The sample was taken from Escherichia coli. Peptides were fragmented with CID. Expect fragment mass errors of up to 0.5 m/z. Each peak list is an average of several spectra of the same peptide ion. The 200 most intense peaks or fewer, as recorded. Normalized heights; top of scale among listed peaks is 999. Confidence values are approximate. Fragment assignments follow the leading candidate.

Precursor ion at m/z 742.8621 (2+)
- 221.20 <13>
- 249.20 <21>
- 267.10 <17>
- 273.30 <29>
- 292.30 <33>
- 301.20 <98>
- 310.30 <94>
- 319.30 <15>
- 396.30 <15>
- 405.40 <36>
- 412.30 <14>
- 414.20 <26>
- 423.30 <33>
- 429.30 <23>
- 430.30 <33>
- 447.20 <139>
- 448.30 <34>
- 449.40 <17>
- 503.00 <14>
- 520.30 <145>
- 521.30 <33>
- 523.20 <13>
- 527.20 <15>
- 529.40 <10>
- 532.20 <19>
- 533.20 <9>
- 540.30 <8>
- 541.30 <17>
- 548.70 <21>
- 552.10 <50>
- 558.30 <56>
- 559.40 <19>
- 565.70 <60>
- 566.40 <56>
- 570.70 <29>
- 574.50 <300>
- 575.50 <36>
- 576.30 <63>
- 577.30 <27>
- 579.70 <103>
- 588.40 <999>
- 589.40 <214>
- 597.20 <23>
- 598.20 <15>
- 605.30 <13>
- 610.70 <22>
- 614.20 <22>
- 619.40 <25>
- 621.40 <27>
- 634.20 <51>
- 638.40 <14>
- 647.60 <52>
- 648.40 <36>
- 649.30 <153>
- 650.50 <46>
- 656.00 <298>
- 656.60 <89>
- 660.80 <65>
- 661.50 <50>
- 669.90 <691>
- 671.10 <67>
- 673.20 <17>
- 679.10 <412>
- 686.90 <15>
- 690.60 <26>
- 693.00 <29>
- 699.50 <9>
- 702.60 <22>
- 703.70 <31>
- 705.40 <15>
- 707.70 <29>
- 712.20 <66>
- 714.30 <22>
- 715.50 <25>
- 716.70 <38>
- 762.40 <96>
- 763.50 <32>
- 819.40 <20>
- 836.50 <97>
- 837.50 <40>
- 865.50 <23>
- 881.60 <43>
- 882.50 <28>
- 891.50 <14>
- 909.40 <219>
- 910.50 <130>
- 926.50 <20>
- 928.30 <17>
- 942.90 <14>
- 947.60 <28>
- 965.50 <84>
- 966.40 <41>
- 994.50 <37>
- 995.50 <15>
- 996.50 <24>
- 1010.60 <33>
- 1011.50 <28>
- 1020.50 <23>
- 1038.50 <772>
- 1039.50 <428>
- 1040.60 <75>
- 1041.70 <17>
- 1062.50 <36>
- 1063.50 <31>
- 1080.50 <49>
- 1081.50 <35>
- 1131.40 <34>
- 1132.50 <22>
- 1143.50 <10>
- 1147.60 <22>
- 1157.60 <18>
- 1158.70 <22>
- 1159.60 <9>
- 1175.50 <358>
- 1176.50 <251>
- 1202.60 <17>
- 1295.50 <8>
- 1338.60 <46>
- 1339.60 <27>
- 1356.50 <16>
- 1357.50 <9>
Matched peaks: y2 +YK (310.30); y3 +H (447.20); y4 +E (576.30); y6 +LF (836.50); y7 +E (965.50); y8 +D (1080.50); b2 +TF (249.20); b4 +RD (520.30); b5 +E (649.30); b6 +L (762.40); b7 +F (909.40); b8 +E (1038.50); b9 +H (1175.50); b9 2+ (588.40); b10 +Y (1338.60); b10 2+ (669.90); y3-H2O (429.30); y3-NH3 (430.30); y4-H2O (558.30); y8-H2O (1062.50); b8-H2O (1020.50); a9 (1147.60); y3 isotope (448.30); b4 isotope (521.30); y4-H2O isotope (559.40); y4 isotope (577.30); b6 isotope (763.50); y6 isotope (837.50); b7 isotope (910.50); y7 isotope (966.40); b8 isotope (1039.50); y8 isotope (1081.50); b9 isotope (1176.50); b10 isotope (1339.60)
Shortlist:
1. TFRDELFEHYK (secure, 99%)
Mods: none
Formula: C69H97N17O20
Monoisotopic mass: 1483.7096 Da
Share of listed intensity explained: 59%
Backbone bonds with an ion: 9 of 10
Protein match: DNA polymerase I (polA, P00582)
Residues: 68-78
Species: Escherichia coli
Order not fixed by the main ion series: T1-F2